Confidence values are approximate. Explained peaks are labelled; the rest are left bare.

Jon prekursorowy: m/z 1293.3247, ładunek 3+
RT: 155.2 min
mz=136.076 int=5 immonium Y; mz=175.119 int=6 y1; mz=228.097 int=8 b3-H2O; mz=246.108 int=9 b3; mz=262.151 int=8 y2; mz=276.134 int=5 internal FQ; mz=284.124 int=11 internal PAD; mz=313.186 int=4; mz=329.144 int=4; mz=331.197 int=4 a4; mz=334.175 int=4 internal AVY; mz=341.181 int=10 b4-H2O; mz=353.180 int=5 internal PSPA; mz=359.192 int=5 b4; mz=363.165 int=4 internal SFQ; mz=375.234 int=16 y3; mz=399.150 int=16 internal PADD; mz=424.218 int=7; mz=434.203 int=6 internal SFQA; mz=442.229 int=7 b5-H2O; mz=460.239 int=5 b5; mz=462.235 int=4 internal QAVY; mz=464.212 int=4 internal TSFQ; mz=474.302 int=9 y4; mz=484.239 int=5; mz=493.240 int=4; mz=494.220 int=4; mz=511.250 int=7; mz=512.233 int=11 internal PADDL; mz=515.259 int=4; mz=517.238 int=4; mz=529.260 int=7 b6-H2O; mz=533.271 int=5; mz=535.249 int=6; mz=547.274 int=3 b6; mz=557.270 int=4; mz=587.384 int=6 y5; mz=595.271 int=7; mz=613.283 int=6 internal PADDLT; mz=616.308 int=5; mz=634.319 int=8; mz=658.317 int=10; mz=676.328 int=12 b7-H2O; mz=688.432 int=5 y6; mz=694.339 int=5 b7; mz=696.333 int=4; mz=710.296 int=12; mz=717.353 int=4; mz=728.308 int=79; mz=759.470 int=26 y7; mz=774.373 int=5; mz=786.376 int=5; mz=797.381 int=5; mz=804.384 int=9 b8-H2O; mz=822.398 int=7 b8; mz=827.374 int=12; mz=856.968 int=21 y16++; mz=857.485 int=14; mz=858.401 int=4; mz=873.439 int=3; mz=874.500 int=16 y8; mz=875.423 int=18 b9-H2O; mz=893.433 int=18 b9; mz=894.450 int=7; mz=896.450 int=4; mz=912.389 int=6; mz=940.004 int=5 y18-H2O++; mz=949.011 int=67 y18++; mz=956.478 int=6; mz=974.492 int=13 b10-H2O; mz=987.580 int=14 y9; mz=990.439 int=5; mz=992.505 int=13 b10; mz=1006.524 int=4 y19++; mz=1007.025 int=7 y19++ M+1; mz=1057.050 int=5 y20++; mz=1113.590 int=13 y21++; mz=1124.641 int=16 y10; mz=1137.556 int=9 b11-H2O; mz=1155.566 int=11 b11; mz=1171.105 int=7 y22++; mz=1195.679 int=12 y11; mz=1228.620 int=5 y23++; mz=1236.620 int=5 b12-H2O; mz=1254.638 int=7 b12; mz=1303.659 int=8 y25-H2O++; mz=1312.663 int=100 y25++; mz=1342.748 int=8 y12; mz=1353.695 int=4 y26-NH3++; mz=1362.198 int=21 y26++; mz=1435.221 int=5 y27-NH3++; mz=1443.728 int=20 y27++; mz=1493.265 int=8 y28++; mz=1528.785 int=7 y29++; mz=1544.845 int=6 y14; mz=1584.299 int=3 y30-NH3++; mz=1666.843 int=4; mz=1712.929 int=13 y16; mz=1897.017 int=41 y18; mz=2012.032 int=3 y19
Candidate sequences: {"TGSITSFQAVYVPADDLTDPSPATTFAHLDATLVLSR": "near certain, 99%"}
Error: +2.6 ppm | Share of listed intensity explained: 75% | Cleavages seen: 30 of 36 | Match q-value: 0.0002 | Measured neutral mass: 3876.952 Da

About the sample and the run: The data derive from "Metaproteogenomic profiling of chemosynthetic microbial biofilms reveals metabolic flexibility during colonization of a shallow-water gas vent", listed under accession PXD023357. Experimental condition: organism: microbial mat metagenome (Epsilon- and Gammaproteobacteria); material: filamentous microbial biofilm; setting: shallow-water marine gas vent, about 3 m depth; extract: total protein, Laemmli buffer and urea, in-gel trypsin digest; method: label-free nanoLC-MS/MS, C18, Q Exactive HF, data-dependent acquisition. The protein sample was treated with trypsin for digestion.